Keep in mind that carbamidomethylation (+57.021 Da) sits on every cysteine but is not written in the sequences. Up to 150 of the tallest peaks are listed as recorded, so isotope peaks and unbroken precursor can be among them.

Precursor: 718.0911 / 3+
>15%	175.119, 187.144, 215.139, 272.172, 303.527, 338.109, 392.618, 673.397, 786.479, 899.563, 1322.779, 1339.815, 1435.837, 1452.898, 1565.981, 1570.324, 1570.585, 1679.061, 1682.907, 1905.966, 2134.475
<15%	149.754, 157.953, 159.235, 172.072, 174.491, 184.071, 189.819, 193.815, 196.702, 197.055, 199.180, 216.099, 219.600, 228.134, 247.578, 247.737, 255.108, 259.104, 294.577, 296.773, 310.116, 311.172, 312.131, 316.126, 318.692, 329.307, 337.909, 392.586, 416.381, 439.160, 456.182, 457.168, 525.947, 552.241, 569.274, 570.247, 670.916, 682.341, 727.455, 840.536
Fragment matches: y1 = 175.119; y7 = 673.397; y8 = 786.479; y9 = 899.563; y13 = 1339.815; y14 = 1452.898; y15 = 1565.981; y16 = 1679.061; b4 = 259.104; y13-NH3 = 1322.779; b3-H2O = 184.071; b6-H2O = 456.182; b6-NH3 = 457.168; b7-NH3 = 570.247; int. GN = 172.072; int. TL-CO = 187.144; int. TL = 215.139; int. NT = 216.099; int. NL = 228.134; int. SGGN = 316.126
Ranking:
1. GSGGNTLIIGNLRLLSAGLIGR (fairly high)
Mods: none; Error: +1.2 ppm; Matched intensity: 50%; Bond coverage: 9 of 21; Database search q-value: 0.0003; Precursor neutral mass: 2151.251 Da; Residues whose order the peaks leave open: G1-G4, N5-T6, G10-R13, S16-G21

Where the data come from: The sample material stems from Schistosoma mansoni. Conditions of this sample: material: esophageal fragment; time: adult, 45 days after mouse infection. Protease: trypsin.